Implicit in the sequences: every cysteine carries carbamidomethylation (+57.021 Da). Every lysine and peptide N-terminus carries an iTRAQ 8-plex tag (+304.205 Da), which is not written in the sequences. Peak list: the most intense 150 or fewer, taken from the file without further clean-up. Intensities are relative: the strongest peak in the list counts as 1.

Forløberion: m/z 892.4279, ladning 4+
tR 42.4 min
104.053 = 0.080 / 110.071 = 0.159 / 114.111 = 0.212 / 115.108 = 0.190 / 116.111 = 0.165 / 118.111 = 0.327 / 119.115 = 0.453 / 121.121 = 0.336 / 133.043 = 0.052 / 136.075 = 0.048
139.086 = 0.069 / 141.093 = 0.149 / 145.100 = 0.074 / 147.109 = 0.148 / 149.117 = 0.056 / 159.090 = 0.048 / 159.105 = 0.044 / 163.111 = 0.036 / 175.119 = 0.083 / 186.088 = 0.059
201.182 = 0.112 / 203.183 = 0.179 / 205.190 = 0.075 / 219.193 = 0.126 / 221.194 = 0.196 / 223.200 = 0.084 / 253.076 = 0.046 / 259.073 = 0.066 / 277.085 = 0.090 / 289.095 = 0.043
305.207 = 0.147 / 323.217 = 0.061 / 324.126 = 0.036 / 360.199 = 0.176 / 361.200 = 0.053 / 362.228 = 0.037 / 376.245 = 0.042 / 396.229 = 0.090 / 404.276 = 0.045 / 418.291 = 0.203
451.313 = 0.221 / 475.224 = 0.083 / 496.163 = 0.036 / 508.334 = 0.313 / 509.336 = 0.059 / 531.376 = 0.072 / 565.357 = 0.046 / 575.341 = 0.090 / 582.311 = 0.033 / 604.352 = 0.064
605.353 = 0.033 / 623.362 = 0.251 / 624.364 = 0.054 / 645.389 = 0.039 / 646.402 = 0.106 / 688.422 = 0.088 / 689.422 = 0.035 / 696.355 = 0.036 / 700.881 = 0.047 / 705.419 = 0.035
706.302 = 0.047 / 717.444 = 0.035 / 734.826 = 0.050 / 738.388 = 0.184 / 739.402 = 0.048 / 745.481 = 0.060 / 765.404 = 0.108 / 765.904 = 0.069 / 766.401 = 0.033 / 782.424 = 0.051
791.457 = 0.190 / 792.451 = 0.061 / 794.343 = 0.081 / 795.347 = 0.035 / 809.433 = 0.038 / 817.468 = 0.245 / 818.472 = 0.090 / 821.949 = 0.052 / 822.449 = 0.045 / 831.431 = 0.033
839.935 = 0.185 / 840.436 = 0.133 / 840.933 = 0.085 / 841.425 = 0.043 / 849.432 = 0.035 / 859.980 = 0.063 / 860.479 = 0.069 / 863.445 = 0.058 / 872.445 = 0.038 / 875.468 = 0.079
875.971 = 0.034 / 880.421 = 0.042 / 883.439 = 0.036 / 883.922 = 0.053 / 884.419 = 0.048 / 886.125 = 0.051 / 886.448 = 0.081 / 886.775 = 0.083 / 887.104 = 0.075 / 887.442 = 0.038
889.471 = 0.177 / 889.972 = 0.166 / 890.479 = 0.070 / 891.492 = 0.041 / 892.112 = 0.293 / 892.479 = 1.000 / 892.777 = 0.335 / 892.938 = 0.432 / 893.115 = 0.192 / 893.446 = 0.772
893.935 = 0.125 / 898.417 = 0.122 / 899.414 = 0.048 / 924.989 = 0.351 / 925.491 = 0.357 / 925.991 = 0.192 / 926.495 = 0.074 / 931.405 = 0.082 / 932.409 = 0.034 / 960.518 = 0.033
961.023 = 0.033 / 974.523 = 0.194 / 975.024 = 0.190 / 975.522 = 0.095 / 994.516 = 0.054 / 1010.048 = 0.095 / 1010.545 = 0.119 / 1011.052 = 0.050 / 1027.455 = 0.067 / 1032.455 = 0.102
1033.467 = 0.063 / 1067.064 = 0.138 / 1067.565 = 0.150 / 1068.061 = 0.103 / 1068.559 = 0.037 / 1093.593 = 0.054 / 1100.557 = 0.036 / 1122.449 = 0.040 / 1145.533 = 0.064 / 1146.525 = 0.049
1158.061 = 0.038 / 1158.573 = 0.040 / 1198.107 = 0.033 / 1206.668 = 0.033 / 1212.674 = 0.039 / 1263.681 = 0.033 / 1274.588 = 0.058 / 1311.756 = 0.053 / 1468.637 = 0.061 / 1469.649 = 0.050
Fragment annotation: y1+ 451.313 | y2+ 508.334 | y3+ 623.362 | y4+ 738.388 | y5+ 898.417 | y6+ 1027.455 | b1+ 362.228 | b3+ 575.341 | b4+ 688.422 | b5+ 817.468 | b9+ 1212.674 | b10+ 1311.756 | b12++ 782.424 | b13++ 839.935 | b14++ 889.471 | b15++ 924.989 | b16++ 974.523 | b17++ 1010.048 | b18++ 1067.064 | y3-H2O+ 605.353 | y5-H2O+ 880.421 | b13-NH3++ 831.431 | imm M 104.053 | imm H 110.071 | imm C(cam) 133.043 | tag reporter 114.111 | tag reporter 115.108 | tag reporter 116.111 | tag reporter 118.111 | tag reporter 119.115 | tag reporter 121.121 | y2+ 13C 509.336 | y3+ 13C 624.364 | b4+ 13C 689.422 | b5+ 13C 818.472 | b13++ 13C 840.436 | b13++ 13C2 840.933 | b14++ 13C 889.972 | b14++ 13C2 890.479 | y5+ 13C 899.414 | b15++ 13C 925.491 | b15++ 13C2 925.991 | b15++ 13C3 926.495 | b16++ 13C 975.024 | b16++ 13C2 975.522 | b17++ 13C 1010.545 | b17++ 13C2 1011.052 | b18++ 13C 1067.565 | b18++ 13C2 1068.061 | b18++ 13C3 1068.559
Top candidate: GNVLEPQGIVHDDVAVANMEM(+15.99)ECDN(+0.98)GK (confidence 0.65) or GNVLEPQGIVHDDVAVANM(+15.99)EMECDN(+0.98)GK (confidence 0.35)
From protein: Uncharacterized protein (C7M84_007383, A0A3R7QPS5)
Neutral mass: 3565.682 Da

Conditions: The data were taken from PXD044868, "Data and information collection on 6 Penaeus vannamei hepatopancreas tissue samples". The sample material stems from Penaeus vannamei. Recorded for this sample: material: hepatopancreas; treatment: white spot syndrome virus infection; time: 12 h post infection. The protein sample was treated with trypsin for digestion. Source instrument: Q Exactive HF.